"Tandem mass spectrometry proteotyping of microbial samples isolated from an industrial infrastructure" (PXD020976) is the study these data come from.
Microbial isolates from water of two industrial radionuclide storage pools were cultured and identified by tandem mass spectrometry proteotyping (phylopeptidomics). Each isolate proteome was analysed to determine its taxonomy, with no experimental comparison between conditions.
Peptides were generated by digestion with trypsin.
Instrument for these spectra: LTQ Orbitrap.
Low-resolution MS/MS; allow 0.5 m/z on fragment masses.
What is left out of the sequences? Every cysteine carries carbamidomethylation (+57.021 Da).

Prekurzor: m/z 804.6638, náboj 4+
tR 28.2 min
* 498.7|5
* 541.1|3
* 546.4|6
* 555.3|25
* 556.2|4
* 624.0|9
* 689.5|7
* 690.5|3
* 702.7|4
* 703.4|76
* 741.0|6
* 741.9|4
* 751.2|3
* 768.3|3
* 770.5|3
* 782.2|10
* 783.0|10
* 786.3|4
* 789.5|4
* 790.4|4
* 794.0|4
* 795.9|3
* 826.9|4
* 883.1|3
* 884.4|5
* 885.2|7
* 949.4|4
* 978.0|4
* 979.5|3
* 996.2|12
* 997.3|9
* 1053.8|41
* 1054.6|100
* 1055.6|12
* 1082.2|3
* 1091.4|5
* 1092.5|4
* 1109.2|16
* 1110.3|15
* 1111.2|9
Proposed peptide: LNNPGGTTGALIPLEFGWMPTIEGRPGTYR (confidence 90%)
Theoretical neutral mass: 3214.6234 Da | Error: +0.9 ppm | Explained intensity: 36% | Backbone bonds with an ion: 4 of 29 | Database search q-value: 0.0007 | Stretches of unproven order: L1-I12, P13-E15, F16-G17, W18-M19, P20-R30
Assignments: 555.3 is b12^2; 624.0 is y11^2; 703.4 is y18^3; 826.9 is b17^2; 884.4 is y15^2; 979.5 is b11-17; 1053.8 is y18^2